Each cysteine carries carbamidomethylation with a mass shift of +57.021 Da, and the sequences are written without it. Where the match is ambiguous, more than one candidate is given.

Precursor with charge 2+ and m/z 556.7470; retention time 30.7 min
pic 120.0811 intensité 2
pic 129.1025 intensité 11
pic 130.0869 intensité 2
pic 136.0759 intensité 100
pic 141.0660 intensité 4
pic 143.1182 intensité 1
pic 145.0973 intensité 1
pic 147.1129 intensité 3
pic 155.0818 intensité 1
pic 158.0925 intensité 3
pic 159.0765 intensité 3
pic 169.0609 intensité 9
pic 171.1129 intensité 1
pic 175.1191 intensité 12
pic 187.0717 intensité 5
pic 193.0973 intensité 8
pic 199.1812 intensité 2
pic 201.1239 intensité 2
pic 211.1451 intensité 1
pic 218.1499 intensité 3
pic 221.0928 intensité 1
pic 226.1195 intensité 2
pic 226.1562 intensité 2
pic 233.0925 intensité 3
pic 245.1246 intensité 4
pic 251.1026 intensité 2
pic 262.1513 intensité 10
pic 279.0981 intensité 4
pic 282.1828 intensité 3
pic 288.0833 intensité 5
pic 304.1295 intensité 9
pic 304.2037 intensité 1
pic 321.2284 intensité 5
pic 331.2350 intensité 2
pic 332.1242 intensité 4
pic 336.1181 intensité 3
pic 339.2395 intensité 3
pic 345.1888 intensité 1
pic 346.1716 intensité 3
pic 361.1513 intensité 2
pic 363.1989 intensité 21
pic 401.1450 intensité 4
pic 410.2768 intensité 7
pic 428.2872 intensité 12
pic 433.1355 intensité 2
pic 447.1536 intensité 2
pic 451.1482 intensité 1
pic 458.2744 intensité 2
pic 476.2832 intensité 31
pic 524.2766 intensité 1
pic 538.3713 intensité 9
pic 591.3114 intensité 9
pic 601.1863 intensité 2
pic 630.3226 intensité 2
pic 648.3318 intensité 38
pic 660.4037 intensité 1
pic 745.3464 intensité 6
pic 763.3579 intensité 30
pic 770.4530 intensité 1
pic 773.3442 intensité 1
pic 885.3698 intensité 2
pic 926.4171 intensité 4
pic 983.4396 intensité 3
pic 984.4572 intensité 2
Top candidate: EGYN[Deamidated]GDLTSR
ID confidence: 65%
Other possibilities: EGYN[Deamidated]GDITSR 35%
Measured neutral mass: 1111.479 Da
Annotation for the leading candidate: 175.1191 -> y1, 262.1513 -> y2, 363.1989 -> y3, 476.2832 -> y4, 591.3114 -> y5, 648.3318 -> y6, 763.3579 -> y7, 926.4171 -> y8, 983.4396 -> y9, 187.0717 -> b2, 158.0925 -> y1-NH3, 245.1246 -> y2-NH3, 345.1888 -> y3-H2O, 346.1716 -> y3-NH3, 458.2744 -> y4-H2O, 630.3226 -> y6-H2O, 745.3464 -> y7-H2O, 169.0609 -> b2-H2O, 332.1242 -> b3-H2O, 447.1536 -> b4-H2O, 159.0765 -> a2, 193.0973 -> internal-GY-CO, 221.0928 -> internal-GY, 251.1026 -> internal-YN[Deamidated]-CO, 279.0981 -> internal-YN[Deamidated], 288.0833 -> internal-N[Deamidated]GD, 336.1181 -> internal-GYN[Deamidated], 451.1482 -> internal-YN[Deamidated]GD, 136.0759 -> Imm-Y

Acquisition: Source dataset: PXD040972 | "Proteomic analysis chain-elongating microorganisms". A chain-elongating enrichment culture dominated by Clostridium kluyveri was grown in batch bioreactors with ethanol as the only substrate (or with added acetate or butyrate) to test whether the catabolic stoichiometry shifts, for example to direct ethanol-to-hexanoate conversion. Whole-cell shotgun proteomics compared biomass from the inoculum with samples taken at the start of later metabolic phases of the ethanol-only batch, each injected in technical replicate. Sample details: organism: Clostridium kluyveri-dominated enrichment culture; material: cell pellet; medium: mineral medium. Peptides were produced with trypsin as the protease. Note that the data were acquired on Q Exactive with HCD fragmentation.